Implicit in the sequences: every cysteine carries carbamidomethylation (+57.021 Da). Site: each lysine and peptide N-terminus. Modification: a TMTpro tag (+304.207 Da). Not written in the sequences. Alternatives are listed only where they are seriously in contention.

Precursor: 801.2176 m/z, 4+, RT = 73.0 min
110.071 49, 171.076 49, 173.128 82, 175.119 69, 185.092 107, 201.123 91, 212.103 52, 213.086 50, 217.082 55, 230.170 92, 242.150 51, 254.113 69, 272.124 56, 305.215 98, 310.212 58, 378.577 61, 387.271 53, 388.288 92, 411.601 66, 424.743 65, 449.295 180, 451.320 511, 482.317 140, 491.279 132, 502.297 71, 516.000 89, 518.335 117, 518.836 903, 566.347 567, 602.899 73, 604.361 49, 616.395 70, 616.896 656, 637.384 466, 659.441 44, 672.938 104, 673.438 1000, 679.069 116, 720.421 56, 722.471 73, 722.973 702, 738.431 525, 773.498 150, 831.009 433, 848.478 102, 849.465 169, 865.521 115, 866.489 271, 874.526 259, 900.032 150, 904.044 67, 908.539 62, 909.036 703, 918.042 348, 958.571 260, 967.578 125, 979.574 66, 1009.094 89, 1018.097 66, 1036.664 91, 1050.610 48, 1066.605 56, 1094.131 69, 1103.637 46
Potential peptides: {"ADIKPVIVTDSSVTTSLQTADK": "99%"}
Modified residues: only the fixed ones | Chemical formula: C122[13C]21H244N28[15N]6O46 | Monoisotopic mass: 3200.8326 Da | Explained intensity: 80% | Bond coverage: 19 of 21 | Observed mass: 3200.841 Da
Fragment annotation: 451.320: y1; 566.347: y2; 637.384: y3; 738.431: y4; 866.489: y5; 979.574: y6; 1066.605: y7; 491.279: b2; 604.361: b3; 1036.664: b4; 518.836: b4++; 616.896: b6++; 673.438: b7++; 722.973: b8++; 773.498: b9++; 831.009: b10++; 874.526: b11++; 918.042: b12++; 967.578: b13++; 1018.097: b14++; 720.421: y4-H2O; 848.478: y5-H2O; 849.465: y5-NH3; 424.743: y5-H2O++; 865.521: b11-H2O++; 909.036: b12-H2O++; 958.571: b13-H2O++; 1009.094: b14-H2O++; 1103.637: b16-NH3++; 173.128: int VT-CO; 201.123: int VT; 217.082: int TD; 242.150: int LQ; 310.212: int PVI; 305.215: tag ion

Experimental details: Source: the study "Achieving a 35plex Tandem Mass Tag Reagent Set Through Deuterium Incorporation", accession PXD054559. The sample originates from Homo sapiens. Proteolysis: trypsin. For these spectra the fragmentation method was HCD.